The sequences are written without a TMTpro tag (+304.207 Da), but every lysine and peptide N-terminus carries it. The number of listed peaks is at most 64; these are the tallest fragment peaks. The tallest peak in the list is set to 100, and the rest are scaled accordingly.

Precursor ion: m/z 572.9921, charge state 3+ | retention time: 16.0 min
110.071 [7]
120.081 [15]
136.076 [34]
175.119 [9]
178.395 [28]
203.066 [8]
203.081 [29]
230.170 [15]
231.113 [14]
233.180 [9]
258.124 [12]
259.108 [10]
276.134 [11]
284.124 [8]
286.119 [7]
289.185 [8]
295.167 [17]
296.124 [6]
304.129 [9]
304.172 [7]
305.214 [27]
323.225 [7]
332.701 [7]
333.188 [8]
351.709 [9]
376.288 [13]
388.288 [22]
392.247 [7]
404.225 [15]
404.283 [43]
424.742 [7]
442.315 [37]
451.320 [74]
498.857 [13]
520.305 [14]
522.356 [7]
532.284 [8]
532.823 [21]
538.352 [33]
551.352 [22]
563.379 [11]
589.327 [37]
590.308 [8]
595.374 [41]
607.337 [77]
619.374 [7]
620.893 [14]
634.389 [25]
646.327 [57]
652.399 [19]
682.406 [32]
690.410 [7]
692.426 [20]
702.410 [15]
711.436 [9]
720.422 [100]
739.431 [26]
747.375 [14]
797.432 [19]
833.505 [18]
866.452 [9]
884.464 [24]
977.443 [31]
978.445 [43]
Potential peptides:
1) SQSLLSDSGSK	firm
Modifications: only the fixed ones | Calculated monoisotopic mass: 1715.9551 Da | Error: -0.4 ppm | Bonds covered: 10 of 10 | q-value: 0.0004 | Protein's organism: Saccharomyces cerevisiae | Stretches of unproven order: none
Annotation:
720.42 b4
607.34 b3
451.32 y1
595.37 y3
589.33 b3-H2O
538.35 y2
682.41 y4
305.21 whole tag
884.46 y6
692.43 a4
797.43 y5
833.51 b5
702.41 b4-H2O
520.31 b2
866.45 y6-H2O
203.07 internal-SD
289.19 y3-H2O^2
590.31 b3-NH3
332.70 y4-H2O^2
392.25 b1

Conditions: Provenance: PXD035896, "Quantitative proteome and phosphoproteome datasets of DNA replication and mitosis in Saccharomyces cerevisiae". The sample is from Saccharomyces cerevisiae. The study profiles proteome and phosphoproteome changes during S-phase progression and mitotic arrest in budding yeast. Triplicate cultures were synchronized in G1 with alpha factor and released into fresh medium (harvested at 30 and 40 min, early and late S-phase) or into nocodazole (harvested at 90 min, mitotic arrest). Samples were multiplexed with TMT isobaric tags. The sample: strain: W303; material: cells; genotype: wild type; medium: YEPD (yeast extract, peptone, glucose); method: TMT isobaric labelling. Digestion of the proteins employed trypsin. Acquired with HCD fragmentation.